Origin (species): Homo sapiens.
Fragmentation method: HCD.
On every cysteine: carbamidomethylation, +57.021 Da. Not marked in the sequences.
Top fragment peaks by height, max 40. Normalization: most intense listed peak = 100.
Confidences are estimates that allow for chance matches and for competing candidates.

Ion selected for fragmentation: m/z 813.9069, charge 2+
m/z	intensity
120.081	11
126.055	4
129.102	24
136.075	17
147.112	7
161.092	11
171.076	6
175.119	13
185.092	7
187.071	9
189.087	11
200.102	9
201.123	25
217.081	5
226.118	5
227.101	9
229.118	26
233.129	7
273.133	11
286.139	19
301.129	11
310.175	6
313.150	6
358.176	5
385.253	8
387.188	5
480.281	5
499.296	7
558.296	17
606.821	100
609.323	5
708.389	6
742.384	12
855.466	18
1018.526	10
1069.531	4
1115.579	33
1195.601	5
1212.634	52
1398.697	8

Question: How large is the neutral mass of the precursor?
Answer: 1625.799 Da, found by subtracting 1.00728 from the m/z and multiplying the difference by 2.

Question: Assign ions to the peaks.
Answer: [(136.075, "immonium Y"), (175.119, "y1+"), (187.071, "EG internal"), (201.123, "a2+"), (227.101, "EP internal"), (229.118, "b2+"), (286.139, "b3+"), (358.176, "PPY internal"), (385.253, "y3+"), (499.296, "y4+"), (558.296, "y9++"), (606.821, "y10++"), (742.384, "y6+"), (855.466, "y7+"), (1018.526, "y8+"), (1115.579, "y9+"), (1195.601, "y10-NH3+"), (1212.634, "y10+"), (1398.697, "y12+")]

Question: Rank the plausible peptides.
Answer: VEGEPPYLNENPLR
Conf.: confident
Not ruled out: n/a

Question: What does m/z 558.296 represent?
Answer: m/z 558.296 corresponds to y9++, i.e. the last 9 residues (PYLNENPLR), charge 2+.

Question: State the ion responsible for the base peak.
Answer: The ion y10++ accounts for m/z 606.821: the last 10 residues (PPYLNENPLR), charge 2+.